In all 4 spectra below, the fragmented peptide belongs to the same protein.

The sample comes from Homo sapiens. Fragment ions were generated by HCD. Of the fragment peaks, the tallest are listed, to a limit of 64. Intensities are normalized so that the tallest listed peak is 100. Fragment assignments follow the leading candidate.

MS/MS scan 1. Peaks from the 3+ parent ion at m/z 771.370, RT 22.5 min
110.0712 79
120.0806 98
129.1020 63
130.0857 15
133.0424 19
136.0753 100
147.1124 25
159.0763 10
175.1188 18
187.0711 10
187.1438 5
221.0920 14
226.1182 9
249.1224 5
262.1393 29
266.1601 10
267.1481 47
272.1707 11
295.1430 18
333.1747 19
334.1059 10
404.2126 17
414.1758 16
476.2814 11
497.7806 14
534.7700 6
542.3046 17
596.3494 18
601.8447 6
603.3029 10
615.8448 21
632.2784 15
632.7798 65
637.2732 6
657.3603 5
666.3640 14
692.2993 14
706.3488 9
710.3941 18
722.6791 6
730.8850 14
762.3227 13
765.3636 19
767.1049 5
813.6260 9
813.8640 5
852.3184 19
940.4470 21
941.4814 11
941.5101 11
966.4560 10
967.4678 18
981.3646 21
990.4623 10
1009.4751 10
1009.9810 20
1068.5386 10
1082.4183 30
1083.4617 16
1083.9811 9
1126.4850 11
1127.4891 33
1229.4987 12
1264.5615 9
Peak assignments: y(1) 147.1124 | y(2) 262.1393 | y(3) 333.1747 | y(4) 404.2126 | y(6) 692.2993 | y(8) 981.3646 | y(9) 1082.4183 | y(10) 1229.4987 | y(17)(2+) 1009.4751 | b(2) 295.1430 | b(9)(2+) 542.3046 | b(10)(2+) 615.8448 | b(11)(2+) 666.3640 | b(12)(2+) 730.8850 | b(16)(2+) 990.4623 | y(1)-H2O 129.1020 | y(1)-NH3 130.0857 | b(8)-H2O(2+) 497.7806 | b(11)-H2O(2+) 657.3603 | a(2) 267.1481 | precursor-H2O(3+) 765.3636 | internal AD-CO 159.0763 | internal AD 187.0711 | internal FT 249.1224 | imm(F) 120.0806 | imm(C(cam)) 133.0424 | imm(Y) 136.0753 | y(17)(2+) M+1 1009.9810
Top candidate: FFAKRYKAAFTEC(cam)C(cam)QAADK - 99%

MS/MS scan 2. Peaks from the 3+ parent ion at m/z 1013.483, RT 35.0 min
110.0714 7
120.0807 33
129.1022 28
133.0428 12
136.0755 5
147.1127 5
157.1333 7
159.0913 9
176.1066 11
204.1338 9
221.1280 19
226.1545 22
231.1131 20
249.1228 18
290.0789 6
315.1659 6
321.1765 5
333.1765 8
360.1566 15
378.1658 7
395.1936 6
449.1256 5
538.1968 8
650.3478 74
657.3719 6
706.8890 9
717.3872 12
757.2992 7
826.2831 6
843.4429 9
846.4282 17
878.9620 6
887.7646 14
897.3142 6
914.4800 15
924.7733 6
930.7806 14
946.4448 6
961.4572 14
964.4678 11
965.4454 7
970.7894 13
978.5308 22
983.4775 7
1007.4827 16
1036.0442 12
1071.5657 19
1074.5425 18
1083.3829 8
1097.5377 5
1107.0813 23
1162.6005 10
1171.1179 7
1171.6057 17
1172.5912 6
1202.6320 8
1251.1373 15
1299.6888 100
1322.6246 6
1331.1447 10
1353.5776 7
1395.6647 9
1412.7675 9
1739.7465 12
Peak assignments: y(1) 147.1127 | y(2) 204.1338 | y(3) 333.1765 | y(6) 717.3872 | y(7) 846.4282 | y(8) 961.4572 | y(9) 1074.5425 | y(10) 1202.6320 | y(11) 1299.6888 | y(11)(2+) 650.3478 | y(12) 1412.7675 | y(12)(2+) 706.8890 | y(14)(2+) 843.4429 | y(15)(2+) 878.9620 | y(16)(2+) 914.4800 | y(17)(2+) 978.5308 | y(18)(2+) 1036.0442 | y(19)(2+) 1071.5657 | y(20)(2+) 1107.0813 | y(21)(2+) 1171.1179 | y(22)(2+) 1251.1373 | y(23)(2+) 1331.1447 | y(23)(3+) 887.7646 | y(24)(2+) 1395.6647 | y(24)(3+) 930.7806 | b(2) 249.1228 | b(3) 378.1658 | b(4) 538.1968 | b(6) 826.2831 | b(7) 897.3142 | b(9) 1083.3829 | b(13)(2+) 757.2992 | b(15) 1739.7465 | y(1)-H2O 129.1022 | y(3)-H2O 315.1659 | y(21)-NH3(2+) 1162.6005 | y(23)-NH3(2+) 1322.6246 | b(2)-H2O 231.1131 | b(3)-H2O 360.1566 | a(2) 221.1280 | precursor-H2O(3+) 1007.4827 | internal PK 226.1545 | internal EC(cam) 290.0789 | internal C(cam)C(cam)Q 449.1256 | imm(F) 120.0807 | imm(C(cam)) 133.0428
Top candidate: FTEC(cam)C(cam)QAADKAAC(cam)LLPKLDELRDEGK - 99%

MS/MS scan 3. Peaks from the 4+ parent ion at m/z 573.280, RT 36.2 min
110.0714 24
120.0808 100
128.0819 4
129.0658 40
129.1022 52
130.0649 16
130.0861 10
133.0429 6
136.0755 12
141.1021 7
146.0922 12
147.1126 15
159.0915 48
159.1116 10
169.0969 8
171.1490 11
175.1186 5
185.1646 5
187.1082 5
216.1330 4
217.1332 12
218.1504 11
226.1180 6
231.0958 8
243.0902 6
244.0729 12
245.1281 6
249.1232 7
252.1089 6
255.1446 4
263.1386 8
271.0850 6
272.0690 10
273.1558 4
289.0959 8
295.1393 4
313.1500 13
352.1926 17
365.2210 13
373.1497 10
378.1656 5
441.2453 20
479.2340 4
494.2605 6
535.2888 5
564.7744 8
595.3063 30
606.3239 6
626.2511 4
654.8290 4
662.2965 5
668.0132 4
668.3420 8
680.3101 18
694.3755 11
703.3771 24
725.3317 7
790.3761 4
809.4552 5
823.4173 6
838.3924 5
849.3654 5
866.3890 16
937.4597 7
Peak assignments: y(1) 147.1126 | y(2) 218.1504 | y(3) 365.2210 | y(4) 494.2605 | y(5) 595.3063 | y(6) 694.3755 | y(7) 823.4173 | y(8) 937.4597 | y(17)(3+) 668.0132 | b(2) 289.0959 | y(1)-H2O 129.1022 | y(1)-NH3 130.0861 | b(2)-H2O 271.0850 | b(2)-NH3 272.0690 | internal TEF 378.1656 | internal PFEDH 626.2511 | imm(H) 110.0714 | imm(F) 120.0808 | imm(C(cam)) 133.0429 | y(17)(3+) M+1 668.3420
Top candidate: QC(cam)PFEDHVKLVNEVTEFAK - 90%

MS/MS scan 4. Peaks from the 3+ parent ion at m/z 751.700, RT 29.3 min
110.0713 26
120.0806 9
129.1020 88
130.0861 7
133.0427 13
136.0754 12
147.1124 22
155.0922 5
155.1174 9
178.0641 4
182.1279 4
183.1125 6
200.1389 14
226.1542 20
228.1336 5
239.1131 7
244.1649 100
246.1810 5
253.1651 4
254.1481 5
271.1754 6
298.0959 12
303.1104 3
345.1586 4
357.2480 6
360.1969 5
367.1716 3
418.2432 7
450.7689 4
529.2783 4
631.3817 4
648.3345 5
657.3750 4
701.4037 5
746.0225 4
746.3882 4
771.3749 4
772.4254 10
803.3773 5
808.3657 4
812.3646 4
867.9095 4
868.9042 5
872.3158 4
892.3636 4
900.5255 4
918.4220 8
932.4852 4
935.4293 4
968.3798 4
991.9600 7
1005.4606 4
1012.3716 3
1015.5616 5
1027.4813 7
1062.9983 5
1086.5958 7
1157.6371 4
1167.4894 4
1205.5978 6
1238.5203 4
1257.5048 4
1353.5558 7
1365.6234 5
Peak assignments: y(1) 147.1124 | y(2) 244.1649 | y(3) 357.2480 | y(6) 701.4037 | y(8) 900.5255 | y(8)(2+) 450.7689 | y(9) 1015.5616 | y(10) 1086.5958 | y(11) 1157.6371 | y(14)(2+) 803.3773 | y(15)(2+) 867.9095 | y(16)(2+) 918.4220 | y(17)(2+) 991.9600 | y(18)(2+) 1027.4813 | y(19)(2+) 1062.9983 | b(2) 200.1389 | b(3) 271.1754 | b(4) 418.2432 | b(6) 648.3345 | b(7) 808.3657 | b(10) 1167.4894 | b(11) 1238.5203 | b(12) 1353.5558 | b(15)(2+) 812.3646 | b(18)(2+) 1005.4606 | y(1)-H2O 129.1020 | y(1)-NH3 130.0861 | y(2)-H2O 226.1542 | b(2)-H2O 182.1279 | b(2)-NH3 183.1125 | b(3)-H2O 253.1651 | b(3)-NH3 254.1481 | precursor-NH3(3+) 746.0225 | internal AAC(cam) 303.1104 | internal AC(cam)L 345.1586 | imm(F) 120.0806 | imm(C(cam)) 133.0427
Top candidate: KAAFTEC(cam)C(cam)QAADKAAC(cam)LLPK - 99%
Probable second peptide in the scan: HC(cam)C(cam)LWDASVQVK/2 at m/z 751.85, with y(2) 246.1810 | b(2) 298.0959 | b(6) 872.3158 | y(8) 932.4852 | y(10) 1205.5978 | b(10) 1257.5048 | y(11) 1365.6234

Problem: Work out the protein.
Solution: Albumin (ALB, P02768).

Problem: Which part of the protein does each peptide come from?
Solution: QCPFEDHVKLVNEVTEFAK (57-75), FFAKRYKAAFTECCQAADK (180-198), KAAFTECCQAADKAACLLPK (186-205), FTECCQAADKAACLLPKLDELRDEGK (189-214).

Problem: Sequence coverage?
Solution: Sequence coverage: 54/609 residues, 9%.